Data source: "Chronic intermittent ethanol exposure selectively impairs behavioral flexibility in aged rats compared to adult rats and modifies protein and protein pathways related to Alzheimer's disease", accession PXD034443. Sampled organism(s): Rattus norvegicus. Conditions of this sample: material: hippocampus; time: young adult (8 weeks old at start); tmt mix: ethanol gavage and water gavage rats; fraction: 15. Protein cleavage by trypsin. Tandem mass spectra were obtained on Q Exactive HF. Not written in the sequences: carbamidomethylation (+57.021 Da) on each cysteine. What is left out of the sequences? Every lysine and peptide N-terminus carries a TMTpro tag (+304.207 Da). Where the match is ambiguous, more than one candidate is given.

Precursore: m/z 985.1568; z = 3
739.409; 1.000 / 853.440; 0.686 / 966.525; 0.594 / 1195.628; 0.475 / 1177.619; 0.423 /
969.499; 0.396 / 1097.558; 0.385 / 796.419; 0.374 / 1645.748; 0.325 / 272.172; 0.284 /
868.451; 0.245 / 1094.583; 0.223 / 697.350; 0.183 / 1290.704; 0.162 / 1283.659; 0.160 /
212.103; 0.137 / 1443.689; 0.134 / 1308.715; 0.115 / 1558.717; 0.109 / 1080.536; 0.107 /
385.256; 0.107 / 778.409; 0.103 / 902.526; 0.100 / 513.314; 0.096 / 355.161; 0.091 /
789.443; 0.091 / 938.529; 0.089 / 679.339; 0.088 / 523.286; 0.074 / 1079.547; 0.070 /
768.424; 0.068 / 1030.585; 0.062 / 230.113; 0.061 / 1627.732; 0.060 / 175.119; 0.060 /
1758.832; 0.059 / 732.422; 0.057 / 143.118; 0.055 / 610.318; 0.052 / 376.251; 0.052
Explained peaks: 739.409 = y6+; 853.440 = b6+; 966.525 = b7+; 1195.628 = b9+; 1177.619 = b9-H2O+; 969.499 = y8+; 1097.558 = y9+; 796.419 = b5+; 1645.748 = y14+; 272.172 = y2+; 868.451 = y7+; 1094.583 = b8+; 697.350 = b4+; 1290.704 = b10-H2O+; 1283.659 = y11+; 212.103 = internal-QT-H2O; 1443.689 = y12+; 1308.715 = b10+; 1558.717 = y13+; 1080.536 = y9-NH3+; 385.256 = y3+; 778.409 = b5-H2O+; 902.526 = b7-CH4SO+; 513.314 = y4+; 355.161 = internal-PEQ; 789.443 = b6-CH4SO+; 938.529 = a7+; 679.339 = b4-H2O+; 523.286 = b2+; 768.424 = a5+; 1030.585 = b8-CH4SO+; 230.113 = internal-QT; 1627.732 = y14-H2O+; 175.119 = y1+; 1758.832 = y15+; 732.422 = b5-CH4SO+; 610.318 = b3+; 376.251 = b1+
Suggested sequence: AM(+15.99)SSVGIQTISDCSVQTEPEQLPR
How sure: 0.99
Alternatives: none
Mods: oxidation on M2 | Precursor error: -0.3 ppm | Share of listed intensity explained: 98% | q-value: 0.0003 | Protein match: Protein bassoon (Bsn, O88778) | Measured neutral mass: 2952.449 Da